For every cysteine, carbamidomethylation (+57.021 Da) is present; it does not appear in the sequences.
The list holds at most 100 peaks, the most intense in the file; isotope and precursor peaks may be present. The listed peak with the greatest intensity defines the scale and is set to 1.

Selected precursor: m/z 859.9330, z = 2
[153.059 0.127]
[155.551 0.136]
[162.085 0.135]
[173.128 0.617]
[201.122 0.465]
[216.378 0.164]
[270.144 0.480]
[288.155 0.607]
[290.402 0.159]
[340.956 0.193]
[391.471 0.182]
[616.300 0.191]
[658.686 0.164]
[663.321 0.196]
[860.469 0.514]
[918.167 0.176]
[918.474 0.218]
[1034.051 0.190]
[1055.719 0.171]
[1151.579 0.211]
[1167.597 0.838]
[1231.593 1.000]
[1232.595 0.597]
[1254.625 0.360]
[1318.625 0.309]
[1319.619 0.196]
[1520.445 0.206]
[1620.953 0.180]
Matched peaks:
- y8, 918.47
- y11 +PSE, 1231.59
- y11++, 616.30
- y12 +S, 1318.63
- b2 +TV, 201.12
- b3 +S, 288.16
- y11-CH4SO, 1167.60
- y12-CH4SO, 1254.63
- b3-H2O, 270.14
- a2, 173.13
- y11 isotope, 1232.60
- y12 isotope, 1319.62
Likeliest peptide: TVSLSPSESVIM[Oxidation]NNPK - 0.90
Mods: oxidation on M12; Molecular formula: C72H123N19O27S; Bonds covered: 5 of 15; Protein's organism: Flavobacterium johnsoniae; Observed mass: 1717.851 Da; Residues whose order the peaks leave open: T1-V2, P6-E8, S9-K16

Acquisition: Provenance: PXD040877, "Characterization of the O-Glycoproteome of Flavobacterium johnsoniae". The sample analysed here came from Flavobacterium johnsoniae UW101. Recorded for this sample: strain: UW101; extract: SDS-PAGE gel bands, trypsin digest. Digest: trypsin. Instrument: Orbitrap Fusion Lumos.